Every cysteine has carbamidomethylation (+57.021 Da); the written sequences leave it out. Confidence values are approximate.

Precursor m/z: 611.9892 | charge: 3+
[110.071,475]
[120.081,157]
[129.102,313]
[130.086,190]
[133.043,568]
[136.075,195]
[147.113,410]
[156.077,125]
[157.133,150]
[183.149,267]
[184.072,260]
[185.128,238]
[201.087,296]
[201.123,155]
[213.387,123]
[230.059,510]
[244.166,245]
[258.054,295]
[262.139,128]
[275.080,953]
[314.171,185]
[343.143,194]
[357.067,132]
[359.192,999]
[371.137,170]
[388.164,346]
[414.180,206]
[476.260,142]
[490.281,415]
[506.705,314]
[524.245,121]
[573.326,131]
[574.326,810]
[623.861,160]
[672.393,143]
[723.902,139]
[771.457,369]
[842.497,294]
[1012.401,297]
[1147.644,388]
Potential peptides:
1) CNLAEVPAHAVVTLPDK [0.99]
PTMs: only the fixed ones
Monoisotopic mass: 1832.9455 Da
Precursor error: +0.2 ppm
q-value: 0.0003
Fragment matches:
[110.071,475] <imm(H)>
[120.081,157] <?>
[129.102,313] <y1-H2O>
[130.086,190] <y1-NH3>
[133.043,568] <a1>
[136.075,195] <?>
[147.113,410] <y1>
[156.077,125] <?>
[157.133,150] <LA-CO internal>
[183.149,267] <?>
[184.072,260] <?>
[185.128,238] <LA internal>
[201.087,296] <AE internal>
[201.123,155] <VT internal>
[213.387,123] <?>
[230.059,510] <?>
[244.166,245] <?>
[258.054,295] <b2-NH3>
[262.139,128] <y2>
[275.080,953] <b2>
[314.171,185] <LAE internal>
[343.143,194] <?>
[357.067,132] <?>
[359.192,999] <y3>
[371.137,170] <b3-NH3>
[388.164,346] <b3>
[414.180,206] <?>
[476.260,142] <PAHAV internal>
[490.281,415] <y9^2>
[506.705,314] <?>
[524.245,121] <?>
[573.326,131] <y5>
[574.326,810] <y11^2>
[623.861,160] <y12^2>
[672.393,143] <y6>
[723.902,139] <y14^2>
[771.457,369] <y7>
[842.497,294] <y8>
[1012.401,297] <?>
[1147.644,388] <y11>

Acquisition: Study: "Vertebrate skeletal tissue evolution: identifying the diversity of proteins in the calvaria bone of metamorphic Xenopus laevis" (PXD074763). Origin (species): Xenopus laevis. Sample conditions: material: calvaria bone (frontoparietal); time: stage NF60 (metamorphic tadpole). Proteolytic enzyme: trypsin. Acquired on Q Exactive HF-X with HCD.